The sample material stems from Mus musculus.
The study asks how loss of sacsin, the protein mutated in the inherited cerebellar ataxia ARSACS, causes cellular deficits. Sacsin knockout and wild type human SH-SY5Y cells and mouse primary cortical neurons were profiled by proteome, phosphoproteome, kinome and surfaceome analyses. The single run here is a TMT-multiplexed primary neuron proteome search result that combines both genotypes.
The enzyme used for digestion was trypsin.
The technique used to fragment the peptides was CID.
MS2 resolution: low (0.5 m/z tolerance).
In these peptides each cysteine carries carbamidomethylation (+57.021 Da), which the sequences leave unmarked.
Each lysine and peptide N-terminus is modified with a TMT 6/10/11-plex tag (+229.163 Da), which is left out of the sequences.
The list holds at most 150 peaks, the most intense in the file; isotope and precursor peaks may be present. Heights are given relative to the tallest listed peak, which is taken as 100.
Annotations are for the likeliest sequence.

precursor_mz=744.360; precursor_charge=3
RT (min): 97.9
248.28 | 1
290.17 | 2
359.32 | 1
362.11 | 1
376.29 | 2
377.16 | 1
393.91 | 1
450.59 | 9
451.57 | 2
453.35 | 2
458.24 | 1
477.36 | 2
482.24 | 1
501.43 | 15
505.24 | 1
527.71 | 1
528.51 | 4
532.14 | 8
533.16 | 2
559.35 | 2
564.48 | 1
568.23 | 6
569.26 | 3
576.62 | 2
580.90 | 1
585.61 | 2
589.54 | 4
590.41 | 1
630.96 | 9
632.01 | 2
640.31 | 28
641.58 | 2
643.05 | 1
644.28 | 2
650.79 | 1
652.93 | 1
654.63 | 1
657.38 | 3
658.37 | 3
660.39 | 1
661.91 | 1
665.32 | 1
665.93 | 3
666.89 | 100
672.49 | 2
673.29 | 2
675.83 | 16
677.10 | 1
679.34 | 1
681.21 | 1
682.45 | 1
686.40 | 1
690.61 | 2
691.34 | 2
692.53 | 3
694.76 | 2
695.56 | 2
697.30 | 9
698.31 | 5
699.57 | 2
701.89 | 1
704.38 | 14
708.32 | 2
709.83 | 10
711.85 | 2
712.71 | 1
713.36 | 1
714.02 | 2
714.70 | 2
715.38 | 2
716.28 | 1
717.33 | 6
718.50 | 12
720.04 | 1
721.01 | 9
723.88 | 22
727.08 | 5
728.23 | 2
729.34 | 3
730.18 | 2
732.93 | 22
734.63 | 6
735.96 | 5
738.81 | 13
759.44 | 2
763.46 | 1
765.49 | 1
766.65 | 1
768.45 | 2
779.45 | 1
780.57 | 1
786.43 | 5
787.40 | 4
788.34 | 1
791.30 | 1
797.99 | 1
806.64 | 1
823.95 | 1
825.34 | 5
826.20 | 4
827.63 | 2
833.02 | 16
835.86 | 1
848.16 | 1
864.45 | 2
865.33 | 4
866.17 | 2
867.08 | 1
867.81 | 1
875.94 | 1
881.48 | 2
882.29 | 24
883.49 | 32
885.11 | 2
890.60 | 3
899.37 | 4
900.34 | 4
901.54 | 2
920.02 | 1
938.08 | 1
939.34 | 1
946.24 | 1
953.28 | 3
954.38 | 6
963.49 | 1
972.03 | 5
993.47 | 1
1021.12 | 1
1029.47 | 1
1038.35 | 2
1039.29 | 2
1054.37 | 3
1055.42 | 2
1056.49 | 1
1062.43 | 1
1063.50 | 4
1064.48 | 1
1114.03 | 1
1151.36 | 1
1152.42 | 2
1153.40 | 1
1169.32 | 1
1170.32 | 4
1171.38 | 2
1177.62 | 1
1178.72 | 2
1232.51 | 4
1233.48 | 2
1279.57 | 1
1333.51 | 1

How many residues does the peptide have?
It contains 17 residues.

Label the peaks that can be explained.
532.14 = b7^2; 568.23 = y4; 569.26 = y4 isotope; 589.54 = b8^2; 630.96 = b9-H2O^2; 640.31 = b9^2; 666.89 = y11^2; 675.83 = b10^2; 697.30 = y5; 786.43 = b5; 825.34 = y6; 865.33 = y7-NH3; 866.17 = y7-NH3 isotope; 882.29 = y7; 899.37 = b6; 953.28 = y8; 1054.37 = y9; 1055.42 = y9 isotope

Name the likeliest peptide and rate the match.
EVTLNLYDTAGQEDYDR, probability 99%

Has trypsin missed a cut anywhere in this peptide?
The peptide contains none.